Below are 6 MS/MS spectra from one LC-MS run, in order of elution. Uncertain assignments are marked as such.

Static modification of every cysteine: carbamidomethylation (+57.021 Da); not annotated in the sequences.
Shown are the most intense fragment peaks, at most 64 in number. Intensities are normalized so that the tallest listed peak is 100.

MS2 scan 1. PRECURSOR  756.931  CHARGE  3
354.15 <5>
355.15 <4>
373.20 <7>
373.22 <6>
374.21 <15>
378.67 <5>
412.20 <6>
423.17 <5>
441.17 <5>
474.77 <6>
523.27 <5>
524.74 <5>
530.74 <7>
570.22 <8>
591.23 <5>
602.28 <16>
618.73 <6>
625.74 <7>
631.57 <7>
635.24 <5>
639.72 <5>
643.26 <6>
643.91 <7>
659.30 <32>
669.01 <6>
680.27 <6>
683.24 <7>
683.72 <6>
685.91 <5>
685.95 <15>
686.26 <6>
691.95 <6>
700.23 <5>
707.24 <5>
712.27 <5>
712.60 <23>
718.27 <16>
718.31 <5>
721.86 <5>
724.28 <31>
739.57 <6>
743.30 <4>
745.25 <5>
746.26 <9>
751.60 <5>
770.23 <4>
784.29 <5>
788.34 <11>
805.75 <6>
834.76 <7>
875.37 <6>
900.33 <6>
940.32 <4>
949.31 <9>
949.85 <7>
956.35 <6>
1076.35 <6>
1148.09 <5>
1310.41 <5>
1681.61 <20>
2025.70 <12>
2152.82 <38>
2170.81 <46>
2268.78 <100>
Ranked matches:
1. ENQS(ph)EGKGSDS(ph)DSEGDNPEK (confidence 0.35)
2. ENQS(ph)EGKGS(ph)DSDSEGDNPEK (confidence 0.25)
3. ENQSEGKGS(ph)DS(ph)DSEGDNPEK (confidence 0.20)
Peak labels for the first candidate: y3 (373.20) | b4-98 (441.17) | b5-98 (570.22) | y5 (602.28) | y6 (659.30) | y13-17^2+ (700.23) | prec-98^3+ (724.28) | y7 (788.34) | b14^2+ (805.75) | y8 (875.37) | y17-98^2+ (900.33) | y17-18^2+ (940.32) | y17^2+ (949.31) | y18 (2025.70) | prec (2268.78)

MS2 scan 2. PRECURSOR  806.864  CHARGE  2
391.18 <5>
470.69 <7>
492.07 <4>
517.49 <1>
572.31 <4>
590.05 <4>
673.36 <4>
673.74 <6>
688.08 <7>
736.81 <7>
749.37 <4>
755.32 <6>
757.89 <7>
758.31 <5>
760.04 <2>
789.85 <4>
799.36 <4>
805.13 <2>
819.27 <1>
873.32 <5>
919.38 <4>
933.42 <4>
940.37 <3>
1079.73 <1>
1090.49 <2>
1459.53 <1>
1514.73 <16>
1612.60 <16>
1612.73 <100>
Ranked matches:
1. LKGS(ph)GASSGDTAPAADK (confidence 0.45)
2. LKGSGAS(ph)SGDTAPAADK (confidence 0.05)
3. LKGSGASS(ph)GDTAPAADK (confidence 0.05)
Peak labels for the first candidate: b10^2+ (470.69) | y6 (572.31) | b10 (940.37) | y12 (1090.49)

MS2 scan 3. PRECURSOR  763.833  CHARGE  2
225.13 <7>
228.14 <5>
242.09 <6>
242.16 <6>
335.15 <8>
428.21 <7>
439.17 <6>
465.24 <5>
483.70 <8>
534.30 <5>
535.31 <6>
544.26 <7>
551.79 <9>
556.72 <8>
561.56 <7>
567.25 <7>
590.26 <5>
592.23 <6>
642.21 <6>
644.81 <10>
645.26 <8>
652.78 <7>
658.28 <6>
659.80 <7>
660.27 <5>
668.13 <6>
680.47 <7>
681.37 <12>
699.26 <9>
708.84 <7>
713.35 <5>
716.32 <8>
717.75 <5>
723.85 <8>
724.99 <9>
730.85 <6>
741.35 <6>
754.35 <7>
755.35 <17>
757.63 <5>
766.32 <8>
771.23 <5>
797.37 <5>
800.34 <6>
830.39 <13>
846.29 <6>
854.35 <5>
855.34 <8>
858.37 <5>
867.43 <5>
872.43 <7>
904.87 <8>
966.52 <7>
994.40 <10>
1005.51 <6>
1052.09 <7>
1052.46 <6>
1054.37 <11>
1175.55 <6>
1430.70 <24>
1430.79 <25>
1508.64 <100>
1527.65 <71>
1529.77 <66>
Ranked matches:
1. ELY(ph)SSGEFSSGRK (confidence 0.70)
2. ELYS(ph)SGEFSSGRK (confidence 0.10)
3. ELYSS(ph)GEFSSGRK (confidence 0.10)
Peak labels for the first candidate: b2-18 (225.13) | y5 (534.30) | b5-18 (642.21) | y6 (681.37) | b7 (846.29) | y8 (867.43)

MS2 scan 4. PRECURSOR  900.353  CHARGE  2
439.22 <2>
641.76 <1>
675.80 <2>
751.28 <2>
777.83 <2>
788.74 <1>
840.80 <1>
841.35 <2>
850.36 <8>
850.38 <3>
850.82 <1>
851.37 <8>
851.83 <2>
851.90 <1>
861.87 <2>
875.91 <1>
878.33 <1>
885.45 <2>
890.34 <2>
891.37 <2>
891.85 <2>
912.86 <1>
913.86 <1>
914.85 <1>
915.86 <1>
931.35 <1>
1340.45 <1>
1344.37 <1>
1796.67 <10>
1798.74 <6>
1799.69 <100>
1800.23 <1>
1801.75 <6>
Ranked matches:
1. TTRTS(ph)DVGGY(ph)YYEK (confidence 0.25)
2. TTRTS(ph)DVGGYY(ph)YEK (confidence 0.20)
Peak labels for the first candidate: y3 (439.22) | b7 (841.35) | prec-98^2+ (851.37) | prec-17^2+ (891.85) | y10 (1340.45) | prec (1799.69)

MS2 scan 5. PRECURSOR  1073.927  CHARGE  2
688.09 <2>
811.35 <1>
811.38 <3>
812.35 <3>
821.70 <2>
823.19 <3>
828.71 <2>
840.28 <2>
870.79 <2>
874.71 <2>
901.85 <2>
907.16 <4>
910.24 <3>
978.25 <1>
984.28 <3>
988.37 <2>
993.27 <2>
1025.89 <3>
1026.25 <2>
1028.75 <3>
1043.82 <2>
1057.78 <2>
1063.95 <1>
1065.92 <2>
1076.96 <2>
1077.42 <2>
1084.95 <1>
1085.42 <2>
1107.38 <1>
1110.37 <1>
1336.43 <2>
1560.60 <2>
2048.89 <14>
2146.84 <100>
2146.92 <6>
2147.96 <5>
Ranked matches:
1. TMIVHDDVES(ph)EPAMT(ph)PSK (confidence 0.35)
2. TMIVHDDVES(ph)EPAMTPS(ph)K (confidence 0.20)
Peak labels for the first candidate: y7 (811.35) | b7 (812.35) | y9 (1107.38) | prec (2146.84)

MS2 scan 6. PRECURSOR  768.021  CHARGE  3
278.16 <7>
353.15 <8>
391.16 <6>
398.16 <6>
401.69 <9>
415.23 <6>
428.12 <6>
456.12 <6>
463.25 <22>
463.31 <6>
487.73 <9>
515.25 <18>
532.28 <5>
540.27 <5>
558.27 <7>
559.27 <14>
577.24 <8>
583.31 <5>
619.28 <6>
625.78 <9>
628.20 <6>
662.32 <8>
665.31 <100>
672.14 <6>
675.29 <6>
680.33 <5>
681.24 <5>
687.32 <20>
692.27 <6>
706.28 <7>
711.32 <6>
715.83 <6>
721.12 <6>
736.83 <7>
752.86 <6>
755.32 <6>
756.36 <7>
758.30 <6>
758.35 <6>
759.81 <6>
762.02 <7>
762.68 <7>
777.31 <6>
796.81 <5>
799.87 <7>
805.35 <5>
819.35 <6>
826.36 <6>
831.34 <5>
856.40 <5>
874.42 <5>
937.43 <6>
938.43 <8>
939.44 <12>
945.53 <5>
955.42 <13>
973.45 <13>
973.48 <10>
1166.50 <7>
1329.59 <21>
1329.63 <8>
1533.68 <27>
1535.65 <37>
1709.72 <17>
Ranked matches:
1. EETVVENATPDY(ph)AAGLVSTQK (confidence 0.90)
Share of listed intensity explained: 35% | Order not fixed by the main ion series: E1-V5, N7-A8, P10-D11, Y12-V17, S18-K21
Peak labels: int(PDY(ph)) (456.12) | y4 (463.25) | b5-18 (540.27) | b5 (558.27) | y10^2+ (559.27) | y12^2+ (665.31) | b6 (687.32) | y13^2+ (715.83) | prec-18^3+ (762.02) | y15-17^2+ (799.87) | b9-18 (955.42) | b9 (973.45) | y12 (1329.63)

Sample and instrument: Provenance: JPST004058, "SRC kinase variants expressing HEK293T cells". The sample was prepared from Homo sapiens. Experimental condition: strain: HEK293T; material: cell lysate; extract: TiO2 phosphopeptide enrichment. The digestion used trypsin.